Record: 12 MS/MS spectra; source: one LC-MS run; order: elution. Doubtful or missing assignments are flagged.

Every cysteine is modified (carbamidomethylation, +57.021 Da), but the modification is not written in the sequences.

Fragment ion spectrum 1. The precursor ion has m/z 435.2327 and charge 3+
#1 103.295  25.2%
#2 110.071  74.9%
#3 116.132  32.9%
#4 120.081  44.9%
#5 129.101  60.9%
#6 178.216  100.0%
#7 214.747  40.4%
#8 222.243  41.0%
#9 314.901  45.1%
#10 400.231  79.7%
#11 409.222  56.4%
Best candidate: KWMKTEGGAPAK
Certainty: 0.25
Peak annotations: y1-H2O+ = 129.101

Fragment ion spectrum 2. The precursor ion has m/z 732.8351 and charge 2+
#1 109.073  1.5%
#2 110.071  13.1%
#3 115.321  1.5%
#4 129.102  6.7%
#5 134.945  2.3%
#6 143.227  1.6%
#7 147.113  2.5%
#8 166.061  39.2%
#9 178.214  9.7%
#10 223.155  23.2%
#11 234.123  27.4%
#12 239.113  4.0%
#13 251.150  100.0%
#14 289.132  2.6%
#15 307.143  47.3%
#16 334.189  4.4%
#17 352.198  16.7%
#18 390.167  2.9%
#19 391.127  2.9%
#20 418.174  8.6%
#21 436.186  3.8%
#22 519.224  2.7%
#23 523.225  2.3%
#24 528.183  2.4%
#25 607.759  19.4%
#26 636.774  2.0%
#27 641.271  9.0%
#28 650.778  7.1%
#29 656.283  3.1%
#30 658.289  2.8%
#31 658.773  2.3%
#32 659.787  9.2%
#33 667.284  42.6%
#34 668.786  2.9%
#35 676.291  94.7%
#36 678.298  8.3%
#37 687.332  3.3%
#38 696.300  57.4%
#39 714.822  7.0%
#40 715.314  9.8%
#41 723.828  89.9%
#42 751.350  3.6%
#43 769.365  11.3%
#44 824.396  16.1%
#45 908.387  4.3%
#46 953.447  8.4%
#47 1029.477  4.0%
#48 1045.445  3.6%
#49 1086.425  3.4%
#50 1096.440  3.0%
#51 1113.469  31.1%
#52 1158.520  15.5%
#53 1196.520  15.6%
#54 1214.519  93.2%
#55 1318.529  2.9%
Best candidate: IHTCEKPYECK
Certainty: 0.99
Molecular formula: C62H97N17O20S2; Explained intensity: 83%; Cleavages seen: 9 of 10
Peak annotations: y1+ = 147.113; y2+ = 307.143; y3+ = 436.186; y5+ = 696.300; y6+ = 824.396; y7+ = 953.447; y8+ = 1113.469; y9+ = 1214.519; y9++ = 607.759; y10++ = 676.291; b2+ = 251.150; b3+ = 352.198; b5+ = 641.271; b6+ = 769.365; b8+ = 1029.477; b9+ = 1158.520; b10++ = 659.787; y1-H2O+ = 129.102; y2-H2O+ = 289.132; y3-H2O+ = 418.174; y8-NH3+ = 1096.440; y10-H2O++ = 667.284; b3-H2O+ = 334.189; b6-H2O+ = 751.350; b10-H2O++ = 650.778; a2+ = 223.155; precursor-H2O++ = 723.828; HT internal = 239.113; PYE internal = 390.167; TCE internal = 391.127; TCEK internal = 519.224; HTCE internal = 528.183; immonium H = 110.071

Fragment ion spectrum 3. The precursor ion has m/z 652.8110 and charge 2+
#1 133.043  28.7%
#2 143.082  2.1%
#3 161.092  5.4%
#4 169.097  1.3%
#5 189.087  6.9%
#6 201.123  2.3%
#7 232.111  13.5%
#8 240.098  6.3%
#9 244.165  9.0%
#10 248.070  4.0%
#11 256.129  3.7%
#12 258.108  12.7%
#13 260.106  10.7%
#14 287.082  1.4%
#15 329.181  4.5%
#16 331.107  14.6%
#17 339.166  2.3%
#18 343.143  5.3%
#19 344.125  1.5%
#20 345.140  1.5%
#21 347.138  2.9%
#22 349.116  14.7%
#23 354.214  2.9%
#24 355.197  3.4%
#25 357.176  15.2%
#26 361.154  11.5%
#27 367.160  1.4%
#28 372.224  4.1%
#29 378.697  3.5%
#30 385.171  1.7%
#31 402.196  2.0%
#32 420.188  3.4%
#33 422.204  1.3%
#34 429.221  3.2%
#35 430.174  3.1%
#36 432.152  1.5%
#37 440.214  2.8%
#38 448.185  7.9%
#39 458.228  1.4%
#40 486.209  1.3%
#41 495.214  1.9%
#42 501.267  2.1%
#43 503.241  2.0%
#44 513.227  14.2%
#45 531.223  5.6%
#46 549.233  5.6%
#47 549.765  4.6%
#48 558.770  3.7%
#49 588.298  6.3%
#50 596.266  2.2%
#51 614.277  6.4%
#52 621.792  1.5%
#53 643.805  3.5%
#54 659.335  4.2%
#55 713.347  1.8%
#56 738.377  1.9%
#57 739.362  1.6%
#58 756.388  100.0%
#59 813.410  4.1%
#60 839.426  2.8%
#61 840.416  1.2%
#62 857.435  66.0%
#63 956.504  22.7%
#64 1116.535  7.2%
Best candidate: TSCVTPASEQPK
Certainty: 0.99
Molecular formula: C53H89N15O21S; Explained intensity: 91%; Cleavages seen: 9 of 11
Peak annotations: y2+ = 244.165; y3+ = 372.224; y4+ = 501.267; y5+ = 588.298; y6+ = 659.335; y7+ = 756.388; y7++ = 378.697; y8+ = 857.435; y8++ = 429.221; y9+ = 956.504; y10+ = 1116.535; y10++ = 558.770; b2+ = 189.087; b3+ = 349.116; b4+ = 448.185; b5+ = 549.233; y3-H2O+ = 354.214; y3-NH3+ = 355.197; y7-H2O+ = 738.377; y7-NH3+ = 739.362; y8-H2O+ = 839.426; y8-NH3+ = 840.416; y10-H2O++ = 549.765; b3-H2O+ = 331.107; b4-H2O+ = 430.174; b5-H2O+ = 531.223; a2+ = 161.092; a4+ = 420.188; precursor-H2O++ = 643.805; PA internal = 169.097; VT internal = 201.123; CV-CO internal = 232.111; EQ-H2O internal = 240.098; SC internal = 248.070; PAS internal = 256.129; EQ internal = 258.108; CV internal = 260.106; CVT-H2O internal = 343.143; SEQ internal = 345.140; SCV internal = 347.138; TPAS internal = 357.176; CVT internal = 361.154; PASE internal = 385.171; PASEQ internal = 513.227; immonium C(cam) = 133.043

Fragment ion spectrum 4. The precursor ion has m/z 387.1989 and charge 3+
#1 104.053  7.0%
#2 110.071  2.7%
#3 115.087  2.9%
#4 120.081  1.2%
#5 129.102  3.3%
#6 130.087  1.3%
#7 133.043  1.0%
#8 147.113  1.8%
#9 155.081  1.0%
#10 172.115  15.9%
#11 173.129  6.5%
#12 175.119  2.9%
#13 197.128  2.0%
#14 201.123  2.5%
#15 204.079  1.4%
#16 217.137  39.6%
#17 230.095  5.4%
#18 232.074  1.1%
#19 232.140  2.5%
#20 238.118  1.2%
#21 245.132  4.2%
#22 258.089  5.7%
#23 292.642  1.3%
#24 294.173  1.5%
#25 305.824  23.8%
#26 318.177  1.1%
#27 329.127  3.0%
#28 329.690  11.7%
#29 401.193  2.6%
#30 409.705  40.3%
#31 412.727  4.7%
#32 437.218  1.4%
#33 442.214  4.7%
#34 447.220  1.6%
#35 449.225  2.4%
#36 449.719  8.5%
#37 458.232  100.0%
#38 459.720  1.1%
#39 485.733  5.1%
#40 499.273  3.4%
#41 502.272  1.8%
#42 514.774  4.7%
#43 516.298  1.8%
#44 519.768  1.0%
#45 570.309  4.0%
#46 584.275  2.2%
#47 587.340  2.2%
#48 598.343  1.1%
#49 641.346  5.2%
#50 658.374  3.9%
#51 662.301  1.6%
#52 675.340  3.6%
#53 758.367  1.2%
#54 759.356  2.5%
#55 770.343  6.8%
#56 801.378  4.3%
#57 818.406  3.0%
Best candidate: MLPCAAGARGR
Certainty: 0.99
Molecular formula: C46H82N18O13S2; Explained intensity: 78%; Cleavages seen: 8 of 10
Peak annotations: y1+ = 175.119; y2+ = 232.140; y5+ = 516.298; y6+ = 587.340; y6++ = 294.173; y7+ = 658.374; y7++ = 329.690; y8+ = 818.406; y8++ = 409.705; y9++ = 458.232; y9+++ = 305.824; y10++ = 514.774; b2+ = 245.132; y5-NH3+ = 499.273; y6-NH3+ = 570.309; y7-NH3+ = 641.346; y8-NH3+ = 801.378; y8-NH3++ = 401.193; y9-NH3++ = 449.719; a2+ = 217.137; CA-CO internal = 204.079; PC-CO internal = 230.095; CA internal = 232.074; PC internal = 258.089; PCA internal = 329.127; LPCA internal = 442.214; immonium M = 104.053; immonium C(cam) = 133.043

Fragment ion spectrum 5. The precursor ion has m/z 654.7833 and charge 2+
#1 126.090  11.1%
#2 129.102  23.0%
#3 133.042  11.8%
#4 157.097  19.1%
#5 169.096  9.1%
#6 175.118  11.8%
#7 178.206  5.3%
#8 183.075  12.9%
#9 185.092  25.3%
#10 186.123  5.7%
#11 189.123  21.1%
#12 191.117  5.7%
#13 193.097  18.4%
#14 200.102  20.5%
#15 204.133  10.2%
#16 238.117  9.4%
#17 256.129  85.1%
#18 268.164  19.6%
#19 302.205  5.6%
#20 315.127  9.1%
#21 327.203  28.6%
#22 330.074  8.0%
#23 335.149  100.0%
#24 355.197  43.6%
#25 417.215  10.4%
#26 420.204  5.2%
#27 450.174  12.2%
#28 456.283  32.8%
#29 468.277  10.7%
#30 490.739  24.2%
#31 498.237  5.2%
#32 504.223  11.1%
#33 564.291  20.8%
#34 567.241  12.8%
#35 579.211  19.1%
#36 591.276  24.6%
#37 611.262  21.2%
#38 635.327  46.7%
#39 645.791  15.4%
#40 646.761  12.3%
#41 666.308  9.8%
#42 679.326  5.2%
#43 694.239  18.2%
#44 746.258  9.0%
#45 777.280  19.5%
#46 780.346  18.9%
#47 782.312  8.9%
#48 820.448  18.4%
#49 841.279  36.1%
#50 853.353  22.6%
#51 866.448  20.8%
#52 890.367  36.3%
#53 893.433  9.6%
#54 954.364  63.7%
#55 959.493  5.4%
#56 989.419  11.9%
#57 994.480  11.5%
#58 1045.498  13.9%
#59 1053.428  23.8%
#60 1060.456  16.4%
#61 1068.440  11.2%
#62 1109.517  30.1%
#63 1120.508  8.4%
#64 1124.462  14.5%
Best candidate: SPAVIM(+15.99)DEDCR
Certainty: 0.99
Molecular formula: C51H85N15O21S2; Explained intensity: 53%; Cleavages seen: 10 of 10
Peak annotations: y1+ = 175.118; y2+ = 335.149; y3+ = 450.174; y4+ = 579.211; y5+ = 694.239; y6+ = 841.279; y7+ = 954.364; y8+ = 1053.428; y9+ = 1124.462; y10++ = 611.262; b2+ = 185.092; b3+ = 256.129; b4+ = 355.197; b5+ = 468.277; y6-CH4SO+ = 777.280; y7-CH4SO+ = 890.367; y8-CH4SO+ = 989.419; y9-CH4SO+ = 1060.456; b3-H2O+ = 238.117; a2+ = 157.097; a4+ = 327.203; PA internal = 169.096; PAV internal = 268.164; immonium C(cam) = 133.042

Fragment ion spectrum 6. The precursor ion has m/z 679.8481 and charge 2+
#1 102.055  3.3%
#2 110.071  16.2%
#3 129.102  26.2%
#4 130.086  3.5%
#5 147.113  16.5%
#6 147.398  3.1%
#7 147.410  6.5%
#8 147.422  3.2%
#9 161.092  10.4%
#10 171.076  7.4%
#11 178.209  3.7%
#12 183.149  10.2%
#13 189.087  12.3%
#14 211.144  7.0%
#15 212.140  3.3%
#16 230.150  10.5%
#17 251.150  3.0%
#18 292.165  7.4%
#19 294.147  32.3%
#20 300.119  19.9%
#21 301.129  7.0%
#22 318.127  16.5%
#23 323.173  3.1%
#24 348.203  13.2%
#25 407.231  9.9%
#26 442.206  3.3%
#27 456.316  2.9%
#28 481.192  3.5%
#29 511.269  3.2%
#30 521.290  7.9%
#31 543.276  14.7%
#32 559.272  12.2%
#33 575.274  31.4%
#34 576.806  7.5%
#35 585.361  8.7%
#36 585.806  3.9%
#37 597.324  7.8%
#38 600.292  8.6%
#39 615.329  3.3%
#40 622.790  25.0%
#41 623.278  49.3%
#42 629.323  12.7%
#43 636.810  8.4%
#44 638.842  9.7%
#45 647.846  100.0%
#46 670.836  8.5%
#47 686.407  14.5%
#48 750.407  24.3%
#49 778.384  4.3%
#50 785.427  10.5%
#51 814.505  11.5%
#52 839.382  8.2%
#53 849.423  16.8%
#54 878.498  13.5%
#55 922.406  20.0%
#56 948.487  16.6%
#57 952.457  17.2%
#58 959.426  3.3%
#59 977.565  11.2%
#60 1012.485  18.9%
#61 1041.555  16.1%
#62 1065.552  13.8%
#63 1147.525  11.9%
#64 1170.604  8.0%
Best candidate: TSEYKTEIIM(+15.99)K
Certainty: 0.99
Molecular formula: C59H99N13O21S; Explained intensity: 57%; Cleavages seen: 9 of 10
Peak annotations: y1+ = 147.113; y2+ = 294.147; y3+ = 407.231; y6+ = 750.407; y7+ = 878.498; y8+ = 1041.555; y8++ = 521.290; y9+ = 1170.604; y9++ = 585.806; y10++ = 629.323; b2+ = 189.087; b3+ = 318.127; b4+ = 481.192; b7+ = 839.382; b8+ = 952.457; b9+ = 1065.552; y1-H2O+ = 129.102; y1-NH3+ = 130.086; y2-CH4SO+ = 230.150; y4-CH4SO+ = 456.316; y5-CH4SO+ = 585.361; y6-CH4SO+ = 686.407; y7-CH4SO+ = 814.505; y8-CH4SO+ = 977.565; y9-H2O++ = 576.806; y10-CH4SO++ = 597.324; b2-H2O+ = 171.076; b3-H2O+ = 300.119; a2+ = 161.092; precursor-CH4SO++ = 647.846; precursor-H2O++ = 670.836; immonium E = 102.055

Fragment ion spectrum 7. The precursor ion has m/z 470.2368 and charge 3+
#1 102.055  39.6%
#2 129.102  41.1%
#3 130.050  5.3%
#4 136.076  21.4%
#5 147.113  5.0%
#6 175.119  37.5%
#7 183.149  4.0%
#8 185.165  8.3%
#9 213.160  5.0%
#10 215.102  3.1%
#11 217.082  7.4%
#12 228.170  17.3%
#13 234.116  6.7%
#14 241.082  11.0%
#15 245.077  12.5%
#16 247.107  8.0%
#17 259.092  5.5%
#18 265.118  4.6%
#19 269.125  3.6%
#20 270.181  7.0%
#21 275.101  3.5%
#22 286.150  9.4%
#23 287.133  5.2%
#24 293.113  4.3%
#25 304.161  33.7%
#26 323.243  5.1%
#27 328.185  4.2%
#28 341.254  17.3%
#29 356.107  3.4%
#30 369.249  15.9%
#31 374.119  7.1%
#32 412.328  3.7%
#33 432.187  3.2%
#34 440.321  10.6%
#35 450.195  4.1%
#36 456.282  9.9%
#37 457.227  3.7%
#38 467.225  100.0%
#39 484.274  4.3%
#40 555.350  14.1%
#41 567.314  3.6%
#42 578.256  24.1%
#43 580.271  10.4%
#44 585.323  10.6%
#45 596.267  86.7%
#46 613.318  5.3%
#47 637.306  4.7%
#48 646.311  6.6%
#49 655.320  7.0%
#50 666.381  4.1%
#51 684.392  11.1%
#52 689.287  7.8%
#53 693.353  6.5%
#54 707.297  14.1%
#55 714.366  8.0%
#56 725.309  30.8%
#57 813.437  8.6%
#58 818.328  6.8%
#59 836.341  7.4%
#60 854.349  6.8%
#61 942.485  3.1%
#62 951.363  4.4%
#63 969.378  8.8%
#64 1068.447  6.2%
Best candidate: VKIVDEEEYER
Certainty: 0.99
Molecular formula: C61H97N15O23; Explained intensity: 80%; Cleavages seen: 10 of 10
Peak annotations: y1+ = 175.119; y2+ = 304.161; y3+ = 467.225; y3++ = 234.116; y4+ = 596.267; y5+ = 725.309; y6+ = 854.349; y7+ = 969.378; y8+ = 1068.447; y10++ = 655.320; b2+ = 228.170; b3+ = 341.254; b4+ = 440.321; b5+ = 555.350; b6+ = 684.392; b7+ = 813.437; b8+ = 942.485; y2-H2O+ = 286.150; y2-NH3+ = 287.133; y3-NH3+ = 450.195; y4-H2O+ = 578.256; y5-H2O+ = 707.297; y6-H2O+ = 836.341; y7-H2O+ = 951.363; y10-H2O++ = 646.311; b3-H2O+ = 323.243; b6-H2O+ = 666.381; a4+ = 412.328; IV-CO internal = 185.165; IV internal = 213.160; VD internal = 215.102; DE-CO internal = 217.082; EE-H2O internal = 241.082; DE internal = 245.077; EE internal = 259.092; EY-CO internal = 265.118; EY-H2O internal = 275.101; EY internal = 293.113; IVD internal = 328.185; DEE-H2O internal = 356.107; DEE internal = 374.119; KIVD internal = 456.282; IVDE internal = 457.227; immonium E = 102.055; immonium Y = 136.076

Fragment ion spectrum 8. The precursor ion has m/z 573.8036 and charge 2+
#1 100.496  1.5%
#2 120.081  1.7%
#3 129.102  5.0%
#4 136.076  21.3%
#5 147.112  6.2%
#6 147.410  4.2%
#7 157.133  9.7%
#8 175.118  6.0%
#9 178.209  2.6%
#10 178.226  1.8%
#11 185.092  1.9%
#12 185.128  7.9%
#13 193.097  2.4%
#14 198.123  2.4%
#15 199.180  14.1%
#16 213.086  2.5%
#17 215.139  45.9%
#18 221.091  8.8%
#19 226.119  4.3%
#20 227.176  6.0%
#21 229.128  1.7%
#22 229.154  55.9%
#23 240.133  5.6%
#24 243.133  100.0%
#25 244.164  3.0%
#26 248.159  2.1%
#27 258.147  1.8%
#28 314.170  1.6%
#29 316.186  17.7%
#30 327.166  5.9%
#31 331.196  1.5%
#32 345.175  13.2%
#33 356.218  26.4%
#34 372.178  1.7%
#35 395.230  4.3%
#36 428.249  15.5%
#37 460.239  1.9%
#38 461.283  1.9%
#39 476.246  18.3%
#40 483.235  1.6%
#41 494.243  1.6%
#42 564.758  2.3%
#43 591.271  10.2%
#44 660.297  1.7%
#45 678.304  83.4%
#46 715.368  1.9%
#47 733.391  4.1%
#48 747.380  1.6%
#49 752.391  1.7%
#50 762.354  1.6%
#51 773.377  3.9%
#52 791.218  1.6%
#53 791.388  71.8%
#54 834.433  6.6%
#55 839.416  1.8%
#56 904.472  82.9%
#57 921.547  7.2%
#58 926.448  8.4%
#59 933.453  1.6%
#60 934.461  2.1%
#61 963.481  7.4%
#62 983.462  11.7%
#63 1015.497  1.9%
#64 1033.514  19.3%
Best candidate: no peptide assigned

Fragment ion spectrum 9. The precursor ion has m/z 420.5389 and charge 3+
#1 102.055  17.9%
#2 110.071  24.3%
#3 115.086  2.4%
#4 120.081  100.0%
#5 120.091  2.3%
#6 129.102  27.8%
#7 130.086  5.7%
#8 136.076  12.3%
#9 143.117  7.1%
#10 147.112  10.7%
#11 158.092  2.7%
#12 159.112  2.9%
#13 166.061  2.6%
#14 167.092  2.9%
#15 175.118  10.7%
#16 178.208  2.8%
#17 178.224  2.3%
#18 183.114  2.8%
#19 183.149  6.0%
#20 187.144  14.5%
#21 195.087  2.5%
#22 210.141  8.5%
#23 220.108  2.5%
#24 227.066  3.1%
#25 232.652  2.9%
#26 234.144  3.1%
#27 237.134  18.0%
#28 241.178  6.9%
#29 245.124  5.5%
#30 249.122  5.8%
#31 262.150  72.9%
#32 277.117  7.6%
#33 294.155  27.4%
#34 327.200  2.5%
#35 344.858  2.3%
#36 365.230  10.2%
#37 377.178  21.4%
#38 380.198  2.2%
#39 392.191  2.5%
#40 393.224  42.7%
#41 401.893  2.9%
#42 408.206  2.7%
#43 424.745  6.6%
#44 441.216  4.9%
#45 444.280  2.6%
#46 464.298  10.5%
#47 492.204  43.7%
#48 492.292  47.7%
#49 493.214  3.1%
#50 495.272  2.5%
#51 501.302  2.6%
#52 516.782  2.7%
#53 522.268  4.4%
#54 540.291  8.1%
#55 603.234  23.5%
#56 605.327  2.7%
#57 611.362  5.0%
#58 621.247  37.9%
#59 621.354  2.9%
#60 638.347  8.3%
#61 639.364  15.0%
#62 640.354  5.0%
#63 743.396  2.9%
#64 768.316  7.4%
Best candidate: VHGVVFEDDSR
Certainty: 0.99
Molecular formula: C54H82N16O19; Explained intensity: 74%; Cleavages seen: 9 of 10
Peak annotations: y1+ = 175.118; y2+ = 262.150; y3+ = 377.178; y4+ = 492.204; y5+ = 621.247; y6+ = 768.316; b2+ = 237.134; b3+ = 294.155; b4+ = 393.224; b5+ = 492.292; b6+ = 639.364; y1-NH3+ = 158.092; y2-NH3+ = 245.124; y5-H2O+ = 603.234; b6-H2O+ = 621.354; a4+ = 365.230; a5+ = 464.298; a6+ = 611.362; HG-CO internal = 167.092; HG internal = 195.087; FE-CO internal = 249.122; FE internal = 277.117; immonium E = 102.055; immonium H = 110.071; immonium F = 120.081; y4+ M+1 = 493.214

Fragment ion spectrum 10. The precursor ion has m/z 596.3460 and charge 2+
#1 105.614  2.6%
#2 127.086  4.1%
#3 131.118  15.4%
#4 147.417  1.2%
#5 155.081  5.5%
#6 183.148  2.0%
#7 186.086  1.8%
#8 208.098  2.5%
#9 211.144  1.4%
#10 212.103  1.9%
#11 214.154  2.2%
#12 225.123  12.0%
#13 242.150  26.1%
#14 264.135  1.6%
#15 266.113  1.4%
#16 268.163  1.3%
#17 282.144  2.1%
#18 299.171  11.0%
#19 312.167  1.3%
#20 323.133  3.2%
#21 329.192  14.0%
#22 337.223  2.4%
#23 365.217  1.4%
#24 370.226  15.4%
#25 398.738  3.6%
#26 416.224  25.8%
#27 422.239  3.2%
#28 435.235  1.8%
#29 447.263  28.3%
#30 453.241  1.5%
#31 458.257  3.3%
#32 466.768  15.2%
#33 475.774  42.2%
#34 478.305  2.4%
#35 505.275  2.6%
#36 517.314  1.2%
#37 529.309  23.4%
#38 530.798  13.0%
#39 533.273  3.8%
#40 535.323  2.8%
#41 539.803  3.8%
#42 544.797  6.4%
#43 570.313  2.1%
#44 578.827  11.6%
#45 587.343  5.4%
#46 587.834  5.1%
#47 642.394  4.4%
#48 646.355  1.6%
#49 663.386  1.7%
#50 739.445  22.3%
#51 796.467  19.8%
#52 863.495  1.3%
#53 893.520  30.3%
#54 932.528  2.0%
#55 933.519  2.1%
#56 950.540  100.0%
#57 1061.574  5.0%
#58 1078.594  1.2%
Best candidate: LQGPGPILSPGR
Certainty: 0.99
Molecular formula: C53H90N16O15; Explained intensity: 88%; Cleavages seen: 9 of 11
Peak annotations: y3+ = 329.192; y4+ = 416.224; y5+ = 529.309; y6+ = 642.394; y7+ = 739.445; y7++ = 370.226; y8+ = 796.467; y8++ = 398.738; y9+ = 893.520; y9++ = 447.263; y10+ = 950.540; y10++ = 475.774; y11+ = 1078.594; y11++ = 539.803; b2+ = 242.150; b3+ = 299.171; b5+ = 453.241; b7+ = 663.386; b9+ = 863.495; y3-NH3+ = 312.167; y10-H2O+ = 932.528; y10-NH3+ = 933.519; y10-H2O++ = 466.768; y11-NH3+ = 1061.574; y11-H2O++ = 530.798; b2-NH3+ = 225.123; b3-NH3+ = 282.144; b5-H2O+ = 435.235; b6-NH3+ = 533.273; b7-NH3+ = 646.355; a2+ = 214.154; precursor-H2O++ = 587.343; precursor-NH3++ = 587.834; GP-CO internal = 127.086; GP internal = 155.081; PI-CO internal = 183.148; QG internal = 186.086; PI internal = 211.144; GPG internal = 212.103; GPI internal = 268.163; PGPI internal = 365.217; PGPIL internal = 478.305

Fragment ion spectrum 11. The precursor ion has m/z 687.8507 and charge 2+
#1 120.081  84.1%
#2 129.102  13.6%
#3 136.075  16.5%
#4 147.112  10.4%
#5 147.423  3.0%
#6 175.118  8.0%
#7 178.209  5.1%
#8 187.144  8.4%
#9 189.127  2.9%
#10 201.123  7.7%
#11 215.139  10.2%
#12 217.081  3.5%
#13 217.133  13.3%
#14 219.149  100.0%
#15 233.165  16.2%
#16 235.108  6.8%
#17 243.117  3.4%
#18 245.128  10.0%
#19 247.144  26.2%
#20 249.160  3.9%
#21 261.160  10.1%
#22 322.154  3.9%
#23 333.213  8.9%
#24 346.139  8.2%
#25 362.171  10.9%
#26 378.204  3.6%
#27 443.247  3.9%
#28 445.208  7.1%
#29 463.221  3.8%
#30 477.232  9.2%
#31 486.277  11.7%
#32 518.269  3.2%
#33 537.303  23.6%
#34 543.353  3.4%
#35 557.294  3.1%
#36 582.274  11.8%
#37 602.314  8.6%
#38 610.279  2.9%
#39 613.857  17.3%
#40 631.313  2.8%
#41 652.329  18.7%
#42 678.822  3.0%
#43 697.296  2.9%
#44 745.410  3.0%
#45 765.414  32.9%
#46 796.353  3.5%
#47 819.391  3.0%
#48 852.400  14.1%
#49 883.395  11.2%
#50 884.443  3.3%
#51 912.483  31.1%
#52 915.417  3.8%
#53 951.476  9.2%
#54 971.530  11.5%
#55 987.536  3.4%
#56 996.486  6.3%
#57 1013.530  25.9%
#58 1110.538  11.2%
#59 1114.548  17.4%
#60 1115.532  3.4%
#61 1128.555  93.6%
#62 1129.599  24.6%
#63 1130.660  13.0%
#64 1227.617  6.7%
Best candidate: not identified

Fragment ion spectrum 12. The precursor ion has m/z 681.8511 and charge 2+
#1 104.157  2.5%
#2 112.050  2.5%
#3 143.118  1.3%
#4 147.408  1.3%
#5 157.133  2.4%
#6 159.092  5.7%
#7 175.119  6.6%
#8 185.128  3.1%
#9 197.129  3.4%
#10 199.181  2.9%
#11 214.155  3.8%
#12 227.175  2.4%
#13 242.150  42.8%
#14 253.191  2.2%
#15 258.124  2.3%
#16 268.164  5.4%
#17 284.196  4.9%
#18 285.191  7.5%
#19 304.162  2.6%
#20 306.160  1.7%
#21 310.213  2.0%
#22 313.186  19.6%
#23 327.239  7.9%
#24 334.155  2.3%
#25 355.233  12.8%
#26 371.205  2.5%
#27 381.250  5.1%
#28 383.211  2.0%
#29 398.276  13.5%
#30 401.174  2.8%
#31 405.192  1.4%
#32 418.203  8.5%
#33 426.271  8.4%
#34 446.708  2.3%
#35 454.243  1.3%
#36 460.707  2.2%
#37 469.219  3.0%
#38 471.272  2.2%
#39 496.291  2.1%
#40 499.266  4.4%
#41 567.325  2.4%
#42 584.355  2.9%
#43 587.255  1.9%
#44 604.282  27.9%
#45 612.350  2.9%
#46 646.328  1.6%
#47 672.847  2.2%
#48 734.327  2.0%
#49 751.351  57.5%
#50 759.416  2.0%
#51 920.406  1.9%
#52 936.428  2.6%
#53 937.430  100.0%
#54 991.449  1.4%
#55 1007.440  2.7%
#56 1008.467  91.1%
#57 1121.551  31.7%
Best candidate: AGILAWFWNER
Certainty: 0.99
Molecular formula: C66H91N17O15; Explained intensity: 86%; Cleavages seen: 9 of 10
Peak annotations: y1+ = 175.119; y2+ = 304.162; y3+ = 418.203; y4+ = 604.282; y5+ = 751.351; y6+ = 937.430; y6++ = 469.219; y7+ = 1008.467; y8+ = 1121.551; y10++ = 646.328; b3+ = 242.150; b4+ = 355.233; b5+ = 426.271; b6+ = 612.350; b7+ = 759.416; y3-NH3+ = 401.174; y4-NH3+ = 587.255; y5-NH3+ = 734.327; y6-NH3+ = 920.406; y6-NH3++ = 460.707; y7-NH3+ = 991.449; a3+ = 214.155; a4+ = 327.239; a5+ = 398.276; a6+ = 584.355; precursor-H2O++ = 672.847; LA-CO internal = 157.133; LA internal = 185.128; IL-CO internal = 199.181; IL internal = 227.175; AW internal = 258.124; GIL internal = 284.196; WF-CO internal = 306.160; WF internal = 334.155; LAW internal = 371.205; AWF internal = 405.192; immonium W = 159.092

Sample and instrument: Spectra from Orbitrap Fusion ETD, fragmentation method HCD. The sample consists of synthetic peptides.